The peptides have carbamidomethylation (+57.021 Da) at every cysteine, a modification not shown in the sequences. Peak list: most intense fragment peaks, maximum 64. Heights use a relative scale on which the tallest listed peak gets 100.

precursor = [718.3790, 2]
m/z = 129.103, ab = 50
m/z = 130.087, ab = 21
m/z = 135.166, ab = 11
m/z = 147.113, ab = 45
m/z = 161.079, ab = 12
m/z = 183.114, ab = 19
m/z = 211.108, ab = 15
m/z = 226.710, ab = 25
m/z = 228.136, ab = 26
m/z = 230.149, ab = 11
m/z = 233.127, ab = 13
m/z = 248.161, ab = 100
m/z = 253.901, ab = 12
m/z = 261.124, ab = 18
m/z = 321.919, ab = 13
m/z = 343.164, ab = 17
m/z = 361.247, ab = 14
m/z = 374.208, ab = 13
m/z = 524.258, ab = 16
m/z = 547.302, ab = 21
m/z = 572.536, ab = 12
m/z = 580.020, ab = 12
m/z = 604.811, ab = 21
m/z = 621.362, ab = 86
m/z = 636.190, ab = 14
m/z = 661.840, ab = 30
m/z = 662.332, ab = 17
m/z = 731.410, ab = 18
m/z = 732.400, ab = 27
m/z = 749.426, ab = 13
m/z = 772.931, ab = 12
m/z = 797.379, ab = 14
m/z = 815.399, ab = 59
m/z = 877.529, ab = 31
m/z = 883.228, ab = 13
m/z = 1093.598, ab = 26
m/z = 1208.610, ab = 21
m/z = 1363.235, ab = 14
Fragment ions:
mz,ion
129.103,y1-H2O
130.087,y1-NH3
147.113,y1
211.108,b2-NH3
228.136,b2
230.149,y2-H2O
248.161,y2
261.124,PY internal
343.164,b3
361.247,y3
374.208,PYI internal
547.302,y9^2+
604.811,y10^2+
621.362,y5
661.840,y11^2+
731.410,y6-H2O
732.400,y6-NH3
749.426,y6
797.379,b7-H2O
815.399,b7
877.529,y7
1093.598,y9
1208.610,y10
Rank 1: LNDSEKQPYITK, 90%
Mods: none
Precursor mass error: +5.6 ppm
Explained intensity: 77%
Backbone bonds with an ion: 9 of 11
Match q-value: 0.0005
Termini: one end was not made by the enzyme
Order not shown by the fragments: S4-E5, P8-Y9

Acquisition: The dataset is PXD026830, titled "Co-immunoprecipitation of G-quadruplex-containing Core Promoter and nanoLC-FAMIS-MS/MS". organism=Homo sapiens. The study asks how G-quadruplex structures in core promoter DNA influence transcription by identifying nuclear proteins that bind a biotin-labeled G4-forming core promoter DNA. Pull-downs with HEK293T nuclear extract were done with or without the G4-stabilizing ligand TMPyP4 (20 µM). Sample details: strain: HEK293T; material: nuclear extract; extract: pull-down with biotinylated G4-containing core promoter DNA; treatment: vehicle (DMSO). Proteins were digested with trypsin. Note that the data were acquired on Orbitrap Exploris 480 with HCD fragmentation.